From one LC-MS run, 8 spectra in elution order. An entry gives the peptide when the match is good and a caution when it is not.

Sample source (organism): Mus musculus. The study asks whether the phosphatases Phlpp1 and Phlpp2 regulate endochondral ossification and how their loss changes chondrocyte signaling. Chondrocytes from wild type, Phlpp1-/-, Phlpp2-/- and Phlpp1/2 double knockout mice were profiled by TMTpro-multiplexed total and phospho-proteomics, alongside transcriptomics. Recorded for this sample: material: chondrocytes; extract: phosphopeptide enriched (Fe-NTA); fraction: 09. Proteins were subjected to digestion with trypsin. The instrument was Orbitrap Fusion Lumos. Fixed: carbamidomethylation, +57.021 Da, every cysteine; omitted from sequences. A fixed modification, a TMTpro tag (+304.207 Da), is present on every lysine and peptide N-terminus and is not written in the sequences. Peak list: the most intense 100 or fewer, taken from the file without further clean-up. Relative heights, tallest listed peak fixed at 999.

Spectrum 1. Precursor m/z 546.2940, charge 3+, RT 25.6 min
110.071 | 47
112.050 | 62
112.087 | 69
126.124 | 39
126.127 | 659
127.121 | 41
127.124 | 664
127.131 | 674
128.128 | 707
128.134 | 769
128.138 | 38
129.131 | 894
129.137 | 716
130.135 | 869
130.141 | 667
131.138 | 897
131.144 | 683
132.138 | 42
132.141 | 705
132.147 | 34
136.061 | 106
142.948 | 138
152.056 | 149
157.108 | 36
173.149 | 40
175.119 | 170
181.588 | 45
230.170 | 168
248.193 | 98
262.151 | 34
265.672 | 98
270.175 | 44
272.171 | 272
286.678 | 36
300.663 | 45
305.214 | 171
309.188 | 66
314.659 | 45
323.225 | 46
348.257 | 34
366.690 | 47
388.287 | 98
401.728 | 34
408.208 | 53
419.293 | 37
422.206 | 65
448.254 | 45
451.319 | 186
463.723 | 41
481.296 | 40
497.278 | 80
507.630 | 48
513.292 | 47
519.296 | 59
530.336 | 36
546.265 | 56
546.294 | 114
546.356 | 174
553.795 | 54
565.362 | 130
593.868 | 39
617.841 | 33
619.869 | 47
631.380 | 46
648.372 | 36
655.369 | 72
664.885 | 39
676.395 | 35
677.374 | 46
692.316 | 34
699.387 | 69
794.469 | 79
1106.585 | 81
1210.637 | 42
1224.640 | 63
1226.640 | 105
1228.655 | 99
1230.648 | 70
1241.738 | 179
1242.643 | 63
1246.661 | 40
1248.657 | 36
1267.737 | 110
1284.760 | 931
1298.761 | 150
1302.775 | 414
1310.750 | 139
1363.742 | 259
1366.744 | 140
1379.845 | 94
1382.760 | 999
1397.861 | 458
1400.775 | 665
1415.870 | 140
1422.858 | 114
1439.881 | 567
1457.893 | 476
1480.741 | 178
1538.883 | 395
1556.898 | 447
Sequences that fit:
1. RS[+79.9663]SQTQNK | highly likely, 90%
Intensity explained: 50% | Bonds covered: 4 of 7 | Measured neutral mass: 1635.860 Da
Interpreted peaks:
  451.319 y1+
  565.362 y2+
  794.469 y4+
  314.659 b2++
  422.206 b4++
  676.395 y3-NH3+
  530.336 b2-H3PO4+
  265.672 b2-H3PO4++
  309.188 b3-H3PO4++
  463.723 b5-H2O++
  546.294 prec+++
  112.087 immonium R-NH3
  305.214 cleaved tag
  126.124 reporter ion
  126.127 reporter ion
  127.121 reporter ion
  127.124 reporter ion
  127.131 reporter ion
  128.128 reporter ion
  128.134 reporter ion
  128.138 reporter ion
  129.131 reporter ion
  129.137 reporter ion
  130.135 reporter ion
  130.141 reporter ion
  131.138 reporter ion
  131.144 reporter ion
  132.138 reporter ion
  132.141 reporter ion
  132.147 reporter ion

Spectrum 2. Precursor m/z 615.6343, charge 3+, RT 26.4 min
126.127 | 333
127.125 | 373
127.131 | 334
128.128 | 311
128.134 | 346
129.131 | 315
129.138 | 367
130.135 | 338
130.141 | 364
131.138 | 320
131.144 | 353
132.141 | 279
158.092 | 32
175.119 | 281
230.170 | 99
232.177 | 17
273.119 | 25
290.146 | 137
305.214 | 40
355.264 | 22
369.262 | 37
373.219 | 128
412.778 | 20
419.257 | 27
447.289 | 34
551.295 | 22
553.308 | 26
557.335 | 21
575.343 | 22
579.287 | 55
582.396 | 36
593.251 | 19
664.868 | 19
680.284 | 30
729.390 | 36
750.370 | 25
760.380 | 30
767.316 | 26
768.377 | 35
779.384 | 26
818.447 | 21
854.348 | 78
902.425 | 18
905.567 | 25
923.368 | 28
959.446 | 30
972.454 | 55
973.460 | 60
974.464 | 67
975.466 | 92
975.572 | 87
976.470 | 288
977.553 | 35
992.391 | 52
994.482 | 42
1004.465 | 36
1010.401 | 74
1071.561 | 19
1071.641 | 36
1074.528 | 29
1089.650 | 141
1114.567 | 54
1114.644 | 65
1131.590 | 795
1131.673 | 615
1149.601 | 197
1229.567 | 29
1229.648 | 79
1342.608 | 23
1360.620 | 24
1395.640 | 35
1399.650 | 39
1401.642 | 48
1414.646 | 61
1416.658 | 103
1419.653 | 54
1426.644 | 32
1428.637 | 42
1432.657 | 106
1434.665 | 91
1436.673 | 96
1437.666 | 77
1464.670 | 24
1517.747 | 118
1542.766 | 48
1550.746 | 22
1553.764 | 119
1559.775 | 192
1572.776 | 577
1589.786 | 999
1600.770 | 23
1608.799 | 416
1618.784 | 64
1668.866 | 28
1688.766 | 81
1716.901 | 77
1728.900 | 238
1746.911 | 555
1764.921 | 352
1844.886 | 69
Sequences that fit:
1. KSS[+79.9663]SSSSSEDR | highly likely, 95%
Intensity explained: 38% | Bonds covered: 8 of 10 | Measured neutral mass: 1843.881 Da
Interpreted peaks:
  175.119 y1+
  290.146 y2+
  593.251 y5+
  680.284 y6+
  767.316 y7+
  854.348 y8+
  369.262 b1++
  412.778 b2++
  158.092 y1-NH3+
  273.119 y2-NH3+
  923.368 y9-H3PO4+
  1010.401 y10-H3PO4+
  447.289 b3-H3PO4++
  664.868 b8-H3PO4++
  729.390 b9-H3PO4++
  1844.886 prec+
  305.214 cleaved tag
  126.127 reporter ion
  127.125 reporter ion
  127.131 reporter ion
  128.128 reporter ion
  128.134 reporter ion
  129.131 reporter ion
  129.138 reporter ion
  130.135 reporter ion
  130.141 reporter ion
  131.138 reporter ion
  131.144 reporter ion
  132.141 reporter ion

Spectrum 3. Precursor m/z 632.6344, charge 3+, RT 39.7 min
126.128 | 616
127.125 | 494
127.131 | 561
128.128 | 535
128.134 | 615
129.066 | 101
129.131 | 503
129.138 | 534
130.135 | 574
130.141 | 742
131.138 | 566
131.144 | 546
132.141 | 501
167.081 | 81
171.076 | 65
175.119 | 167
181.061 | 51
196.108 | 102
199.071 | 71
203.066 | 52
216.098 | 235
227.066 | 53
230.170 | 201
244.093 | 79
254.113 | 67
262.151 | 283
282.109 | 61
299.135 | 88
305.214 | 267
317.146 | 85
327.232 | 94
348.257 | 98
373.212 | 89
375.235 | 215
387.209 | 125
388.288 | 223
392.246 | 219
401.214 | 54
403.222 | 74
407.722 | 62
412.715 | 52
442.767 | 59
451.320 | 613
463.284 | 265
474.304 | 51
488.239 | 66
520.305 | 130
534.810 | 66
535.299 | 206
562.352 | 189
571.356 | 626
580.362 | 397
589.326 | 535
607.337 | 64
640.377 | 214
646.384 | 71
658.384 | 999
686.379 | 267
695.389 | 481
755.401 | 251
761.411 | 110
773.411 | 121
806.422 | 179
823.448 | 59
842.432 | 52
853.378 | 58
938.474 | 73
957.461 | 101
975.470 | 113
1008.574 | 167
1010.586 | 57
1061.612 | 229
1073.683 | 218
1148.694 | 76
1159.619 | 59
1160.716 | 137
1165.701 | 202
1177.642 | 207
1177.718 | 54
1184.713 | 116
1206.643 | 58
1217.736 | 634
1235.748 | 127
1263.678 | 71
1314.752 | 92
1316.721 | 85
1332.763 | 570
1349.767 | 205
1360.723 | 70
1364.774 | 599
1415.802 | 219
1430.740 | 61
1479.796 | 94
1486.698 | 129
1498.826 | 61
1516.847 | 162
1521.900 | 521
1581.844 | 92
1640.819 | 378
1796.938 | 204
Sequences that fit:
1. SAGS[+79.9663]PSSDQDEK | more likely than not, 80%
2. SAGSPS[+79.9663]SDQDEK | less likely, 20%
The doubt is over which residue is modified.
Measured neutral mass: 1894.881 Da
Interpreted peaks, taking the likeliest candidate:
  451.320 y1+
  580.362 y2+
  695.389 y3+
  823.448 y4+
  938.474 y5+
  392.246 b1+
  463.284 b2+
  520.305 b3+
  562.352 y2-H2O+
  806.422 y4-NH3+
  403.222 y4-H2O++
  589.326 b4-H3PO4+
  686.379 b5-H3PO4+
  773.411 b6-H3PO4+
  853.378 b6-H2O+
  975.470 b8-H3PO4+
  305.214 cleaved tag
  126.128 reporter ion
  127.125 reporter ion
  127.131 reporter ion
  128.128 reporter ion
  128.134 reporter ion
  129.131 reporter ion
  129.138 reporter ion
  130.135 reporter ion
  130.141 reporter ion
  131.138 reporter ion
  131.144 reporter ion
  132.141 reporter ion

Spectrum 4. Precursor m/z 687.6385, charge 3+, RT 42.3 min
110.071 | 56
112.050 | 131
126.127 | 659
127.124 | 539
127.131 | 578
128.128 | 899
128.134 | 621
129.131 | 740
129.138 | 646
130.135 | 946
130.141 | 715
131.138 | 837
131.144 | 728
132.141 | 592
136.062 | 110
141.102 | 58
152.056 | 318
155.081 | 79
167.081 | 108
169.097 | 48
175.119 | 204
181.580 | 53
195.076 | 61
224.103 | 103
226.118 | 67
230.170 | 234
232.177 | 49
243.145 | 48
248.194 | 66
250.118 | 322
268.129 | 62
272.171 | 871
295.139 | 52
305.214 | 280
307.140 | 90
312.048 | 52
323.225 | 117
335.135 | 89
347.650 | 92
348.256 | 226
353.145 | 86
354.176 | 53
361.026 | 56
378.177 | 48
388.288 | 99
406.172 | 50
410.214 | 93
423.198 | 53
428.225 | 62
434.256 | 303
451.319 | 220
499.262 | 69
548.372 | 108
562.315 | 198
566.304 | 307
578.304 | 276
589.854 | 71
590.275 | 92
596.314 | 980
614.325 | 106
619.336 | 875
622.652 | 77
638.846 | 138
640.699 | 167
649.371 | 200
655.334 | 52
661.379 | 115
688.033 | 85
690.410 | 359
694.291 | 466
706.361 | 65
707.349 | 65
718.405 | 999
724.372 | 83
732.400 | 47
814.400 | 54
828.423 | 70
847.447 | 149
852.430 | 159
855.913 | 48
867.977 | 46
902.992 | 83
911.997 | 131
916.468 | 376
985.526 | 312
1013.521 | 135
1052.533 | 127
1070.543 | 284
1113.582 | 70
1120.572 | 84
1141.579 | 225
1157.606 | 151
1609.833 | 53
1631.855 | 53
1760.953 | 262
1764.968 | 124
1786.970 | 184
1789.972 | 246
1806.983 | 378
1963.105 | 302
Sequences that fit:
1. EQGVES[+79.9663]PGAQPASS[+79.9663]PR | highly likely, 85%
2. EQGVES[+79.9663]PGAQPAS[+79.9663]SPR | less likely, 15%
The doubt is over which residue is modified.
Intensity explained: 67% | Bonds covered: 8 of 15 | Measured neutral mass: 2059.894 Da
Interpreted peaks, taking the likeliest candidate:
  175.119 y1+
  272.171 y2+
  694.291 y6+
  347.650 y6++
  434.256 b1+
  562.315 b2+
  619.336 b3+
  718.405 b4+
  847.447 b5+
  428.225 y4-H3PO4+
  499.262 y5-H3PO4+
  596.314 y6-H3PO4+
  724.372 y7-H3PO4+
  852.430 y9-H3PO4+
  916.468 b6-H3PO4+
  1013.521 b7-H3PO4+
  1070.543 b8-H3PO4+
  1141.579 b9-H3PO4+
  690.410 a4+
  141.102 int(PA-CO)
  155.081 int(PG)
  169.097 int(PA)
  226.118 int(QP)
  354.176 int(PGAQ)
  305.214 cleaved tag
  126.127 reporter ion
  127.124 reporter ion
  127.131 reporter ion
  128.128 reporter ion
  128.134 reporter ion
  129.131 reporter ion
  129.138 reporter ion
  130.135 reporter ion
  130.141 reporter ion
  131.138 reporter ion
  131.144 reporter ion
  132.141 reporter ion

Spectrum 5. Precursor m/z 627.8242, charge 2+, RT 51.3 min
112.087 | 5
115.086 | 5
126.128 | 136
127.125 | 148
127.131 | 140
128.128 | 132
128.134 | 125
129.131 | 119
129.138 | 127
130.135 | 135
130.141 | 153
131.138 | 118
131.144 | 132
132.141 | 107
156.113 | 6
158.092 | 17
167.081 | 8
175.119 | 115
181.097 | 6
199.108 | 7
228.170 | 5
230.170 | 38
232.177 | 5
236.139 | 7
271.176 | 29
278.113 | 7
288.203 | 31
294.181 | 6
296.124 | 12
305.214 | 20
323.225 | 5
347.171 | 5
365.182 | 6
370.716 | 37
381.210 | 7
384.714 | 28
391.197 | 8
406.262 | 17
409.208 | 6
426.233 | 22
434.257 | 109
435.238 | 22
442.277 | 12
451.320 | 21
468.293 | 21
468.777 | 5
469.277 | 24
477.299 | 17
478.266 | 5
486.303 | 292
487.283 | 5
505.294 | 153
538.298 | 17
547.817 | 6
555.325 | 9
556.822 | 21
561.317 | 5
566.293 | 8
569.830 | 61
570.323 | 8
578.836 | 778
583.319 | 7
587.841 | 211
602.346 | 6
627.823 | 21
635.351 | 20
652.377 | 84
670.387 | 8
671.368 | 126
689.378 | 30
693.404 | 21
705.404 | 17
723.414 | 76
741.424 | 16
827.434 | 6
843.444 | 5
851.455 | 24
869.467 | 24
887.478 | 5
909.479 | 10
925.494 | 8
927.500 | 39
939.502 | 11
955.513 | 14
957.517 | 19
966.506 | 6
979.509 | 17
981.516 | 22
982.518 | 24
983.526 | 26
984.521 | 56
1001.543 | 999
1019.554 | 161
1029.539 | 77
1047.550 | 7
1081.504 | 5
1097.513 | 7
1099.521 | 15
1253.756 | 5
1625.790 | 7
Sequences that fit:
1. EAPS[+79.9663]PTLR | almost certain, 99%
Intensity explained: 61% | Bonds covered: 6 of 7 | Measured neutral mass: 1253.634 Da
Interpreted peaks:
  175.119 y1+
  288.203 y2+
  486.303 y4+
  434.257 b1+
  505.294 b2+
  602.346 b3+
  158.092 y1-NH3+
  271.176 y2-NH3+
  468.293 y4-H2O+
  469.277 y4-NH3+
  555.325 y5-H3PO4+
  652.377 y6-H3PO4+
  723.414 y7-H3PO4+
  487.283 b2-H2O+
  671.368 b4-H3PO4+
  869.467 b6-H3PO4+
  406.262 a1+
  477.299 a2+
  578.836 prec-H3PO4++
  627.823 prec++
  181.097 int(PT-H2O)
  199.108 int(PT)
  112.087 immonium R-NH3
  305.214 cleaved tag
  126.128 reporter ion
  127.125 reporter ion
  127.131 reporter ion
  128.128 reporter ion
  128.134 reporter ion
  129.131 reporter ion
  129.138 reporter ion
  130.135 reporter ion
  130.141 reporter ion
  131.138 reporter ion
  131.144 reporter ion
  132.141 reporter ion

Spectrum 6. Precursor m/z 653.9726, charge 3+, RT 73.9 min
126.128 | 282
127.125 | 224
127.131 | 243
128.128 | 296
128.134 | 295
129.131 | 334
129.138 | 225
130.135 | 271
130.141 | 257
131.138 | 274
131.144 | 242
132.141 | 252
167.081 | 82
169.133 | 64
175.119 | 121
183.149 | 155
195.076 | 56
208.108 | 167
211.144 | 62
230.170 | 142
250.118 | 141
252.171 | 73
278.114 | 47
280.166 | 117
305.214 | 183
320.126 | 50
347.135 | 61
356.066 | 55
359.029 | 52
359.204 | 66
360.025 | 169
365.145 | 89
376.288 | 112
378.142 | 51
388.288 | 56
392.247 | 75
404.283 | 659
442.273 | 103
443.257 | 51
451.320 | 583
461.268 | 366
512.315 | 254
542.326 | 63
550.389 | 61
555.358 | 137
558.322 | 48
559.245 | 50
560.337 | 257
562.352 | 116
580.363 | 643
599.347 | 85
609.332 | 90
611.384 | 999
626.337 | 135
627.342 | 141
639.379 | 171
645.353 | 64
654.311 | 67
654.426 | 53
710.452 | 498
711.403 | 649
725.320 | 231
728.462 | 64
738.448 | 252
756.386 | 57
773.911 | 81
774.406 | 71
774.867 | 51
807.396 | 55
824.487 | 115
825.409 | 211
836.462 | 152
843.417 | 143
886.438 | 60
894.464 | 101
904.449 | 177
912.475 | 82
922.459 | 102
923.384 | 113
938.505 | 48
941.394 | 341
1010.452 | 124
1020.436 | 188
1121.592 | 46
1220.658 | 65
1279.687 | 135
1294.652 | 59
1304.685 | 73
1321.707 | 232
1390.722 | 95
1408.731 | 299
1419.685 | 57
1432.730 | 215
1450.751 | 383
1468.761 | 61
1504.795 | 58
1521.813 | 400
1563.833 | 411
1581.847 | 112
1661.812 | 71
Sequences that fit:
1. SS[+79.9663]PSES[+79.9663]PLMEK | almost certain, 98%
Intensity explained: 37% | Bonds covered: 6 of 10 | Measured neutral mass: 1958.896 Da
Interpreted peaks:
  451.320 y1+
  580.363 y2+
  711.403 y3+
  824.487 y4+
  392.247 b1+
  559.245 b2+
  562.352 y2-H2O+
  558.322 b3-H3PO4+
  645.353 b4-H3PO4+
  725.320 b4-H2O+
  941.394 b6-H3PO4+
  378.142 int(S[+79.9663]PL)
  305.214 cleaved tag
  126.128 reporter ion
  127.125 reporter ion
  127.131 reporter ion
  128.128 reporter ion
  128.134 reporter ion
  129.131 reporter ion
  129.138 reporter ion
  130.135 reporter ion
  130.141 reporter ion
  131.138 reporter ion
  131.144 reporter ion
  132.141 reporter ion

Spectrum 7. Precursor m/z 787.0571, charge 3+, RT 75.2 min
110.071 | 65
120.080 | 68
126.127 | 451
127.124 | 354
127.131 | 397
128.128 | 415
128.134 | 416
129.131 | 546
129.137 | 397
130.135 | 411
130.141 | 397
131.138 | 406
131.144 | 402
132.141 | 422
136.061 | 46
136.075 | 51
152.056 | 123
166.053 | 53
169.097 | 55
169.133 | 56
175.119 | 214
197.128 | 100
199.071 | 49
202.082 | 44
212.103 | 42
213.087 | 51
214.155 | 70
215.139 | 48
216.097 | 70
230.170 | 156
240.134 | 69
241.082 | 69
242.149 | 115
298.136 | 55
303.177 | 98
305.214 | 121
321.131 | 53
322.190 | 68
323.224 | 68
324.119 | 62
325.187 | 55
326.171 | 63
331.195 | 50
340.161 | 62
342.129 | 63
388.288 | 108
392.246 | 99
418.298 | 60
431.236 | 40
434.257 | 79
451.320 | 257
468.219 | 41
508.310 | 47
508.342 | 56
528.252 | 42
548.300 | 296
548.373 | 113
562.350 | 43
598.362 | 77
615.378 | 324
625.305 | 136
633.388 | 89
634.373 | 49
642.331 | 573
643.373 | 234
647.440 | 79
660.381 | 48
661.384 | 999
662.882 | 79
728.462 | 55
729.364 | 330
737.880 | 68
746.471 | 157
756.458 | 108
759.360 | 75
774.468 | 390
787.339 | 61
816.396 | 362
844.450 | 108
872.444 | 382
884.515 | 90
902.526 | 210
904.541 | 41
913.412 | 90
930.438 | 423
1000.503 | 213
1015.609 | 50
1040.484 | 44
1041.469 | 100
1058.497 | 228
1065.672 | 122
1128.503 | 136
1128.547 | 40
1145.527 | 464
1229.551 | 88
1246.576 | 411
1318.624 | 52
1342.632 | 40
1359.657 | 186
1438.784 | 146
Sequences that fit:
1. SSS[+79.9663]LIQLTSQNSSPNQQR | about even, 55%
2. SS[+79.9663]SLIQLTSQNSSPNQQR | about even, 40%
The doubt is over which residue is modified.
Measured neutral mass: 2358.149 Da
Interpreted peaks, taking the likeliest candidate:
  175.119 y1+
  303.177 y2+
  431.236 y3+
  642.331 y5+
  729.364 y6+
  816.396 y7+
  930.438 y8+
  1058.497 y9+
  1145.527 y10+
  1246.576 y11+
  1359.657 y12+
  392.246 b1+
  759.360 b4+
  872.444 b5+
  1000.503 b6+
  528.252 y4-NH3+
  625.305 y5-NH3+
  913.412 y8-NH3+
  1040.484 y9-H2O+
  1041.469 y9-NH3+
  1128.503 y10-NH3+
  1229.551 y11-NH3+
  1342.632 y12-NH3+
  548.300 b3-H3PO4+
  661.384 b4-H3PO4+
  774.468 b5-H3PO4+
  902.526 b6-H3PO4+
  1015.609 b7-H3PO4+
  844.450 a5+
  197.128 int(LT-H2O)
  202.082 int(NS)
  212.103 int(PN)
  214.155 int(IQ-CO)
  215.139 int(LT)
  216.097 int(SQ)
  242.149 int(IQ)
  340.161 int(PNQ)
  468.219 int(PNQQ)
  305.214 cleaved tag
  126.127 reporter ion
  127.124 reporter ion
  127.131 reporter ion
  128.128 reporter ion
  128.134 reporter ion
  129.131 reporter ion
  129.137 reporter ion
  130.135 reporter ion
  130.141 reporter ion
  131.138 reporter ion
  131.144 reporter ion
  132.141 reporter ion

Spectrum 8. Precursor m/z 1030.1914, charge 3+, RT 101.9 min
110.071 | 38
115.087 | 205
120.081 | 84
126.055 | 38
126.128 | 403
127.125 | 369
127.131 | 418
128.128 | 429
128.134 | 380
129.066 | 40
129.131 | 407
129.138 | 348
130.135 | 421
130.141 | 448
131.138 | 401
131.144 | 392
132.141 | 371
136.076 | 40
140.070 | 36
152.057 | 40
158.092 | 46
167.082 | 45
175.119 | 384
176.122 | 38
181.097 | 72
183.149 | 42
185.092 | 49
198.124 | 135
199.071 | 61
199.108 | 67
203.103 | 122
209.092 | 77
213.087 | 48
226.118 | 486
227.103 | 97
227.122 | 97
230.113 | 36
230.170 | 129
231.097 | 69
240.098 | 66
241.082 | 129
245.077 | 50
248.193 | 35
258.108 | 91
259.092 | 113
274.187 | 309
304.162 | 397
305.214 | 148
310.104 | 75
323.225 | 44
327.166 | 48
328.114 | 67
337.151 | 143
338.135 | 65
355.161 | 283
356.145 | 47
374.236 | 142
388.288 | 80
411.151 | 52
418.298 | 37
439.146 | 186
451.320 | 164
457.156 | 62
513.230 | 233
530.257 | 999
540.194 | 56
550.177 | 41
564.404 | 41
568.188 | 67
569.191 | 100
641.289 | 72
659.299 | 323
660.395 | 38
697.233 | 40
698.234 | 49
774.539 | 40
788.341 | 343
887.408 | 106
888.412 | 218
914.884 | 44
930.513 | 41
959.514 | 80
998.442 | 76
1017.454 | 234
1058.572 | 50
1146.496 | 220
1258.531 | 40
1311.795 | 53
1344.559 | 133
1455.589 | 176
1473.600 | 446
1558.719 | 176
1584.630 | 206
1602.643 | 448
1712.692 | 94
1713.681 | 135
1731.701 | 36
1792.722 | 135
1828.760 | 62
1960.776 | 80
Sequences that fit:
1. S[+79.9663]PESSIKIPEEEDEAASVLDVR | more likely than not, 75%
2. SPES[+79.9663]SIKIPEEEDEAASVLDVR | less likely, 10%
3. SPESS[+79.9663]IKIPEEEDEAASVLDVR | less likely, 5%
The doubt is over which residue is modified.
Measured neutral mass: 3087.552 Da
Interpreted peaks, taking the likeliest candidate:
  175.119 y1+
  274.187 y2+
  959.514 y9+
  1558.719 y14+
  158.092 y1-NH3+
  660.395 b7-H3PO4++
  305.214 cleaved tag
  126.128 reporter ion
  127.125 reporter ion
  127.131 reporter ion
  128.128 reporter ion
  128.134 reporter ion
  129.131 reporter ion
  129.138 reporter ion
  130.135 reporter ion
  130.141 reporter ion
  131.138 reporter ion
  131.144 reporter ion
  132.141 reporter ion
  176.122 y1+ M+1